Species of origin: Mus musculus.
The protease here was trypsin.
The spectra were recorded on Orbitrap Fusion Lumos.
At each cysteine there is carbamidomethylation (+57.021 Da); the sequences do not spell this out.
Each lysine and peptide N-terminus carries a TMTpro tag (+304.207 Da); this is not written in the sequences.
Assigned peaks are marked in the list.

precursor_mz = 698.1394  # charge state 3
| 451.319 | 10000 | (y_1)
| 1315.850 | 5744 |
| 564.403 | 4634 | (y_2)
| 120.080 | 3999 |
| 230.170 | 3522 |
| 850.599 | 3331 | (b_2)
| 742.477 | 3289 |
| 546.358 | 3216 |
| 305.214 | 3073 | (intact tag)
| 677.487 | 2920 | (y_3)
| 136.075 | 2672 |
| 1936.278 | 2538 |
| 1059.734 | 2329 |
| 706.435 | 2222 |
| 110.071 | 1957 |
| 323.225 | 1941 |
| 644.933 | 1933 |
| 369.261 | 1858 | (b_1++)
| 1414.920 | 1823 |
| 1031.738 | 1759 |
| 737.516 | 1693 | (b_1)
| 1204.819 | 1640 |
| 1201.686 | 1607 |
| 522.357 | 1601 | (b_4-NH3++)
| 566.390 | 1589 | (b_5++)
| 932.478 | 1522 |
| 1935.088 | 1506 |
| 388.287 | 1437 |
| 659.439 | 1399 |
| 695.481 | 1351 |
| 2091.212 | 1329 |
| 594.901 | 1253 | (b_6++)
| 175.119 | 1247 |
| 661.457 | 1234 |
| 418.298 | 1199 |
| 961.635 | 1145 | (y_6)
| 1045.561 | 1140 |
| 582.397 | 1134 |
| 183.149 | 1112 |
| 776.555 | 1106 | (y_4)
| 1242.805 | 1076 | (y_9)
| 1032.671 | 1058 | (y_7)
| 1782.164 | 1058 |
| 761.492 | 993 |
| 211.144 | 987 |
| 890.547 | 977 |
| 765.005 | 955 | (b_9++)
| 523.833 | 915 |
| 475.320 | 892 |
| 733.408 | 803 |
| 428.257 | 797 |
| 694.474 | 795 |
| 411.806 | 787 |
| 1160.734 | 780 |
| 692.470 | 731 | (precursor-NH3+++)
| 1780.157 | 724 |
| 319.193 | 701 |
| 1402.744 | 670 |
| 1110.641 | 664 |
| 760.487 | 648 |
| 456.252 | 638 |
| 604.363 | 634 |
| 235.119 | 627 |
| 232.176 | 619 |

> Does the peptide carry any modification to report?
None.

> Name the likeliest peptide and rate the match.
KLPLAGQVLLK, confident

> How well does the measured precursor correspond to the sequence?
A theoretical m/z of 698.1394 puts the error at -0.1 ppm.

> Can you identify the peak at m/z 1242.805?
m/z 1242.805 corresponds to y_9, i.e. the last 9 residues (PLAGQVLLK), charge 1+.

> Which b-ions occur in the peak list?
b1, b2, b5, b6 and b9.